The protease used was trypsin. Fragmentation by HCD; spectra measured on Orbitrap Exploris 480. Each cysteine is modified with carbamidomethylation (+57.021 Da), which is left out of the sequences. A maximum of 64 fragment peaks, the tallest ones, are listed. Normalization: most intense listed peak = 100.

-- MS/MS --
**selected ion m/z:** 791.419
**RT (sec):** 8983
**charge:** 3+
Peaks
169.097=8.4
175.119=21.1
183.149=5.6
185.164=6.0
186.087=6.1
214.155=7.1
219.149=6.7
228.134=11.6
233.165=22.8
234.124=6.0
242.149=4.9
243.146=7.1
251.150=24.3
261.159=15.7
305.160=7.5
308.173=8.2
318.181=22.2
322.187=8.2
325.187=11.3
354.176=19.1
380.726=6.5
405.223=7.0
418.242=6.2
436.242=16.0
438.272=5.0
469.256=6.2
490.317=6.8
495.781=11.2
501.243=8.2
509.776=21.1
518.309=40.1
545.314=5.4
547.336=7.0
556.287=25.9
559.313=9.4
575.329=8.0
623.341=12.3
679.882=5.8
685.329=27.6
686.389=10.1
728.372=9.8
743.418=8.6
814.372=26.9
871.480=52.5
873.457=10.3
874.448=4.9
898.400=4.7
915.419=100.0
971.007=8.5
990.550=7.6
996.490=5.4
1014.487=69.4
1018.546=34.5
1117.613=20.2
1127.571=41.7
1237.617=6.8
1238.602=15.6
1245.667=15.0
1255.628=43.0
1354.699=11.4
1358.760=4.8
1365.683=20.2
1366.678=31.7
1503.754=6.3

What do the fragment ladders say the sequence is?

The precursor at m/z 791.419 with charge 3+ has a neutral mass of 2371.235 Da.

y ions in order from the C-terminus, measured from water plus a proton (19.018):
y1 175.119: +156.101 = R
y2 322.187: +147.068 = F
y3 469.256: +147.069 = F
y4 556.287: +87.031 = S
y5 685.329: +129.042 = E
y6 814.372: +129.043 = E
y7 915.419: +101.047 = T
y8 1014.487: +99.068 = V
y9 1127.571: +113.084 = L/I
y10 1255.628: +128.057 = Q
y11 1354.699: +99.071 = V
The last y ion falls 1017.54 short of MH+, which corresponds to an unresolved gap

b ladder, read from the N-terminal end, beginning with a proton (1.007):
b2 251.150: +250.143 = a gap consistent with H + L/I
b3 308.173: +57.023 = G
b4 405.223: +97.050 = P
b5 518.309: +113.086 = L/I
b? 743.418: +225.109 = a gap consistent with P + Q
b? 871.480: +128.062 = Q
b? 1018.546: +147.066 = F
b? 1117.613: +99.067 = V
b? 1245.667: +128.054 = Q
b? 1358.760: +113.093 = L/I

Sequence with mass gaps: [gap 250.143]GPL[gap 225.109]QFVQLVTEESFFR. Mass does not tell L from I, so L stands for either.

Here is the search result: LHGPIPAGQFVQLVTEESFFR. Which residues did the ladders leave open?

250.143: LH, 250.143 by calculation
225.109: PAG, 225.111 by calculation
Whole peptide: calculated 2371.232 Da, measured 2371.235.

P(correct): 99%
Explained peaks: 169.097 -> internal PA | 175.119 -> y1 | 186.087 -> internal GQ | 214.155 -> internal QL-CO | 228.134 -> internal VQ | 242.149 -> internal QL | 251.150 -> b2 | 305.160 -> y2-NH3 | 308.173 -> b3 | 322.187 -> y2 | 354.176 -> internal PAGQ | 405.223 -> b4 | 436.242 -> b9 2+ | 469.256 -> y3 | 490.317 -> a5 | 501.243 -> internal PAGQF | 509.776 -> b10 2+ | 518.309 -> b5 | 556.287 -> y4 | 559.313 -> b11 2+ | 623.341 -> b12 2+ | 679.882 -> b13 2+ | 685.329 -> y5 | 743.418 -> b8 | 814.372 -> y6 | 871.480 -> b9 | 898.400 -> y7-NH3 | 915.419 -> y7 | 990.550 -> a10 | 1014.487 -> y8 | 1018.546 -> b10 | 1117.613 -> b11 | 1127.571 -> y9 | 1237.617 -> y10-H2O | 1238.602 -> y10-NH3 | 1245.667 -> b12 | 1255.628 -> y10 | 1354.699 -> y11 | 1358.760 -> b13